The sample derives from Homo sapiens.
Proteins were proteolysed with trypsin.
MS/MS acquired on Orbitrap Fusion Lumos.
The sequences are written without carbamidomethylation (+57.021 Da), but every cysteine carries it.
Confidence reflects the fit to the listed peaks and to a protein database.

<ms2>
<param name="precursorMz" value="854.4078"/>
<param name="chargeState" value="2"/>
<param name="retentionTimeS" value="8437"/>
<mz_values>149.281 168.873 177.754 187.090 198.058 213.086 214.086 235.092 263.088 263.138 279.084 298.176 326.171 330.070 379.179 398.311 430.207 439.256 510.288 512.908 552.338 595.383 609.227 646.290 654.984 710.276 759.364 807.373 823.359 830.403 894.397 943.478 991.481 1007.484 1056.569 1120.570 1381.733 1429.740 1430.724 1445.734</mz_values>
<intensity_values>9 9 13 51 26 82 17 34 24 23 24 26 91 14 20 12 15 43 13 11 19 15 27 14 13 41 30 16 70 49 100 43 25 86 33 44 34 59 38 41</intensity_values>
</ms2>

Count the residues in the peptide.
The peptide is 15 residues long.

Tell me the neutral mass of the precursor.
By the relation M = (m/z − 1.00728) × 2, M is 1706.801 Da.

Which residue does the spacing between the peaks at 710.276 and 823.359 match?
The gap equals 113.083 and corresponds to leucine or isoleucine (L/I), which has a residue mass of 113.084.

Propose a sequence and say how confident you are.
MMPDILLALTDDM(+15.99)GR
Confidence: very strong, 99%

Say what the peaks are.
235.092 [a2], 263.088 [b2], 326.171 [int. PDI], 379.179 [y3], 430.207 [y4-CH4SO], 439.256 [int. PDIL], 552.338 [int. PDILL], 609.227 [y5], 710.276 [y6], 759.364 [y7-CH4SO], 823.359 [y7], 830.403 [y8-CH4SO], 894.397 [y8], 943.478 [y9-CH4SO], 1007.484 [y9], 1056.569 [y10-CH4SO], 1120.570 [y10], 1381.733 [y13-CH4SO], 1445.734 [y13]

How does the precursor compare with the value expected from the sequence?
Against the calculated m/z of 854.4094, the error is -1.8 ppm.

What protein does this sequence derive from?
Lecithin retinol acyltransferase (LRAT, O95237), residues 73 to 87.